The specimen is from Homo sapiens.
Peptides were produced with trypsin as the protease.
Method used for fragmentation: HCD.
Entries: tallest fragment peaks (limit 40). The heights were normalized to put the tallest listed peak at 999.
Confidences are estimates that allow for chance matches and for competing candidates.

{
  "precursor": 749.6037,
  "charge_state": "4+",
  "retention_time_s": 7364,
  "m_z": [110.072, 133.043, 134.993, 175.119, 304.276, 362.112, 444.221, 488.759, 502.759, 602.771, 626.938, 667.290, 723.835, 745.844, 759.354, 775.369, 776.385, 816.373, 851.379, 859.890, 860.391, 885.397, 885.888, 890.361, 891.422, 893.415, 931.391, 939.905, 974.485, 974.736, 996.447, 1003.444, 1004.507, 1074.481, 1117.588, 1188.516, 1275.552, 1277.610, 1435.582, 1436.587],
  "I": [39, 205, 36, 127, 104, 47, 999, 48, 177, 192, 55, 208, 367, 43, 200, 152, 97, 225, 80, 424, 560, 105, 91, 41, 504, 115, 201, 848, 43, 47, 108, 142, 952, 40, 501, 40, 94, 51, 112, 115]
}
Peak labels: [(175.119, "y1"), (444.221, "y4"), (602.771, "y10^2"), (667.290, "y11^2"), (723.835, "y12^2"), (759.354, "y13^2"), (816.373, "y14^2"), (859.890, "y15^2"), (939.905, "y16^2"), (626.938, "y16^3"), (996.447, "y17^2"), (776.385, "b6"), (891.422, "b7"), (1004.507, "b8"), (502.759, "b8^2"), (1117.588, "b9"), (1277.610, "b10"), (775.369, "b13^2"), (931.391, "y16-NH3^2"), (362.112, "int C[Carbamidomethyl]SN"), (133.043, "immonium C(cam)"), (860.391, "y15^2 13C")]
Putative peptide: DYLRDIDLIC[Carbamidomethyl]SNALEYNPDRDPGDR - 99%
Modified residues: carbamidomethylation on C10; Cleavages seen: 12 of 24; Precursor neutral mass: 2994.386 Da